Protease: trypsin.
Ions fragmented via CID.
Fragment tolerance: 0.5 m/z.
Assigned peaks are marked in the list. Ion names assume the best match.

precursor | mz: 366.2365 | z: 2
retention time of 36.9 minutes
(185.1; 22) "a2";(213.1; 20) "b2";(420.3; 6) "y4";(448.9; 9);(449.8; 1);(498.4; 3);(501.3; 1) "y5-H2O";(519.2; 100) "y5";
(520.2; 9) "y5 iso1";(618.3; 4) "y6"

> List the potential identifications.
{"LVVTTAK": "near certain, 98%"}

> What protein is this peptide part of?
Pyruvate kinase (B9G79_08650, A0A1Z3N867, Bdellovibrio bacteriovorus), residues 93 to 99.